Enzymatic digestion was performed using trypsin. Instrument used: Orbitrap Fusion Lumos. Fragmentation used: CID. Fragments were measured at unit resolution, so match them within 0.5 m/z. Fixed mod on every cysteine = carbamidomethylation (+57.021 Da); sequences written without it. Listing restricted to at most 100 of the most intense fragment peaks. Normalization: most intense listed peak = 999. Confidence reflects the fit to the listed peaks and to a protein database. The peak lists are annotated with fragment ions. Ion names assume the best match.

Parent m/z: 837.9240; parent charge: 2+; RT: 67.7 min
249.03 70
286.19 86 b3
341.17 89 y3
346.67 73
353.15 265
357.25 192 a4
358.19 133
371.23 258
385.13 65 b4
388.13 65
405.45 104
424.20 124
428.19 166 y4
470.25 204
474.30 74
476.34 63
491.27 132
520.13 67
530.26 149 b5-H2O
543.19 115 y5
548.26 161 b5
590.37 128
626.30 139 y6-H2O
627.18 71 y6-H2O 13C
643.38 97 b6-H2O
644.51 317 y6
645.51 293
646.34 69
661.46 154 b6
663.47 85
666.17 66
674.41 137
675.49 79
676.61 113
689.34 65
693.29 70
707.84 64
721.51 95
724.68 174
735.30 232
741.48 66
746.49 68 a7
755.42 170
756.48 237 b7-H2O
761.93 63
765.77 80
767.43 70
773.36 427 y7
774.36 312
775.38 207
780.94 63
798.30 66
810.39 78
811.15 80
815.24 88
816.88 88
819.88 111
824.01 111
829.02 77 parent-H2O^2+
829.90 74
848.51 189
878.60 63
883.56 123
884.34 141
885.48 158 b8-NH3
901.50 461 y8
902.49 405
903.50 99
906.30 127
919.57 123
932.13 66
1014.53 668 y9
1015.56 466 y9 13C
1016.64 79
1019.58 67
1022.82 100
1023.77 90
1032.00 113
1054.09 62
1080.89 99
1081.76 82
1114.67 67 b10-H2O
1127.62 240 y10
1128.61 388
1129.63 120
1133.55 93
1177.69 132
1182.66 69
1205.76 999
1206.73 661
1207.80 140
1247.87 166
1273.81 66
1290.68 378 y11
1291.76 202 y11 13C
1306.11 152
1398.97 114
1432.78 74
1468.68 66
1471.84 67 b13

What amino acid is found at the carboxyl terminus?
K, lysine.

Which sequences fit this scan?
DLGVYLLQETDSHGK
Est. probability: 99%

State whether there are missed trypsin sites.
No site was missed.

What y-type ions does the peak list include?
y3, y4, y5, y6, y7, y8, y9, y10 and y11.

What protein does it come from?
Uncharacterized protein (L860_00850, A0A9X5LUT5), residues 136 to 150.

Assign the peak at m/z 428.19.
The annotation at m/z 428.19 is y4, which stands for the last 4 residues (SHGK), charge 1+.